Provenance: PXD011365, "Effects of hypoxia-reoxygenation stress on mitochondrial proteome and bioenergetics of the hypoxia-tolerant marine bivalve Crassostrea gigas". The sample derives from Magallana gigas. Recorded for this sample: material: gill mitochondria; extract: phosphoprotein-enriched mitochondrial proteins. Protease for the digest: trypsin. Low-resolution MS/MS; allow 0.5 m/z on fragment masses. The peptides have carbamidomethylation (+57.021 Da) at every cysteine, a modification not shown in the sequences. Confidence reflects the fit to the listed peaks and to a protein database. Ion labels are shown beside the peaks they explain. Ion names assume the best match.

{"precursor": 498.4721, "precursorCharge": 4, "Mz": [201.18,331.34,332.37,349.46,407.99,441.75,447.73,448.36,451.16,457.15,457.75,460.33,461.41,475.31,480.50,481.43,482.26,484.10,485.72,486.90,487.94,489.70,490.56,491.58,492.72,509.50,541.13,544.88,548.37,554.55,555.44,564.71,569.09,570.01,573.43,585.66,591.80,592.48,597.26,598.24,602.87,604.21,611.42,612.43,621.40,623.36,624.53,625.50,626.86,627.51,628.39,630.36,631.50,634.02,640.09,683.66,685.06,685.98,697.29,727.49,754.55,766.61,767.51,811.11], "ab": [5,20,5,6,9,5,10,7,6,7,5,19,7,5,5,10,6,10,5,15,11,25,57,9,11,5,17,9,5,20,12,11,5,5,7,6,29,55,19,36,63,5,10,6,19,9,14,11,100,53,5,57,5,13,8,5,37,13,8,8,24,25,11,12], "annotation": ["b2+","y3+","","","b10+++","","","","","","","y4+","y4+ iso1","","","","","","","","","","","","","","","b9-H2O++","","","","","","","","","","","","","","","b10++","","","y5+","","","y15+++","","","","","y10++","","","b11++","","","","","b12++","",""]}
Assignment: LSQHCVEDHDFYEGVR
Confidence: near certain
Molecular formula: C85H123N25O29S
Mass error: -2.3 ppm
Bonds covered: 7 of 15
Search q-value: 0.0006
Measured neutral mass: 1989.859 Da
Residues whose order the peaks leave open: Q3-V6, E7-D10, G14-R16